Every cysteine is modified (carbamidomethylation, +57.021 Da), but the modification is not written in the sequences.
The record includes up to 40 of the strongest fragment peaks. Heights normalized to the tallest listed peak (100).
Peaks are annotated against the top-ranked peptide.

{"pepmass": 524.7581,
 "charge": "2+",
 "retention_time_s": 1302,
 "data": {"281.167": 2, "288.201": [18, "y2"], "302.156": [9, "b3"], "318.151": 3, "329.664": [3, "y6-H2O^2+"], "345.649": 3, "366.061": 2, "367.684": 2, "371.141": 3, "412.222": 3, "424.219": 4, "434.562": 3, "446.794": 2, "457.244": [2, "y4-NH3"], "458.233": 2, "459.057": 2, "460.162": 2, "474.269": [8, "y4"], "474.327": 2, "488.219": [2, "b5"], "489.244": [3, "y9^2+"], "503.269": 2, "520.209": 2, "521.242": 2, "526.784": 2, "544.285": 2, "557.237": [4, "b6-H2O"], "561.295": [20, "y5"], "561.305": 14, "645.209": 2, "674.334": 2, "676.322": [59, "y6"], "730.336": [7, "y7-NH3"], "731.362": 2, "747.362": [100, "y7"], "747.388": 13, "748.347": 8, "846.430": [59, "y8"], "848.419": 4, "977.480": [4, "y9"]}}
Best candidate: AMVADSADLR 0.99
Modified residues: none | Elemental formula: C42H73N13O16S | Theoretical neutral mass: 1047.5019 Da | Precursor error: -0.2 ppm | Protein: ATP synthase subunit delta (atpH, B8H5I3) | Precursor neutral mass: 1047.502 Da | Order not shown by the fragments: A7-D8, L9-R10

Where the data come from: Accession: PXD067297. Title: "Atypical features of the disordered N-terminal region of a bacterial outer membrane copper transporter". The material is from Caulobacter vibrioides NA1000. The sample: strain: NA1000; medium: PYE. Proteolytic enzyme: trypsin. The experiment used timsTOF Pro as its mass spectrometer.